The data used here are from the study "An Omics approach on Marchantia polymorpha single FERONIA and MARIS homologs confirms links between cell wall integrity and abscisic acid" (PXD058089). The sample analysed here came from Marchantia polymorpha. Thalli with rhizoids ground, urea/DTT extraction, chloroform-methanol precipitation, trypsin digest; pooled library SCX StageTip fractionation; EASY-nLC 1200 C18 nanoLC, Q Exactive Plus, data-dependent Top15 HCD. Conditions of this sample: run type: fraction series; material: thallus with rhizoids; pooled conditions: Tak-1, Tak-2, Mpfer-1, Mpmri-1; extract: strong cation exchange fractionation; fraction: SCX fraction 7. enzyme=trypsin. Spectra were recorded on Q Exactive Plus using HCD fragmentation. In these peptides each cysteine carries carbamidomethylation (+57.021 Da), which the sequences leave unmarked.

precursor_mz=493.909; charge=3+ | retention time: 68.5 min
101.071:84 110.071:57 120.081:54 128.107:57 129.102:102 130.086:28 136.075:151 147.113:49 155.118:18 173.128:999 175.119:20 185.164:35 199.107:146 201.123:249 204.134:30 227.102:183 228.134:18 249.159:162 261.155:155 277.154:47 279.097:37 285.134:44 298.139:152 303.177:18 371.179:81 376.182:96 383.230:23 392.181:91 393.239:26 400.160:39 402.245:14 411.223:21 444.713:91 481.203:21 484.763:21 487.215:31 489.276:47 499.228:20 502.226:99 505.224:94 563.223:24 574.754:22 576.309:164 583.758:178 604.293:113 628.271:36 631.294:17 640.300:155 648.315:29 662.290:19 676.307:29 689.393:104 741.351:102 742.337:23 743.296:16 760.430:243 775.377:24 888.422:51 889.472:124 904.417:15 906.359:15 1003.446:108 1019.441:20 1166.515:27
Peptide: TVLYDFHVEN[Deamidated]GGK
Conf.: secure
Mods: deamidation on N10
Bonds covered: 11 of 12
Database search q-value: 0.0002
Protein match: Aminomethyltransferase, mitochondrial (AXG93_1474s1190, A0A176WBQ4)
Species: Marchantia polymorpha
Observed mass: 1478.705 Da
Assigned peaks: 110.071 -> H immonium | 120.081 -> F immonium | 129.102 -> y1-H2O | 130.086 -> y1-NH3 | 136.075 -> Y immonium | 147.113 -> y1 | 173.128 -> a2 | 201.123 -> b2 | 204.134 -> y2 | 249.159 -> internal-LY-CO | 261.155 -> y3 | 277.154 -> internal-LY | 279.097 -> internal-YD | 285.134 -> internal-FH | 371.179 -> y7^2 | 376.182 -> y4 | 392.181 -> internal-LYD | 400.160 -> internal-DFH | 444.713 -> y8^2 | 481.203 -> internal-HVEN[Deamidated] | 487.215 -> y5-H2O | 499.228 -> internal-DFHV | 502.226 -> y9^2 | 505.224 -> y5 | 563.223 -> internal-YDFH | 574.754 -> y10-H2O^2 | 583.758 -> y10^2 | 604.293 -> y6 | 631.294 -> y11-H2O^2 | 640.300 -> y11^2 | 741.351 -> y7 | 888.422 -> y8 | 1003.446 -> y9 | 1166.515 -> y10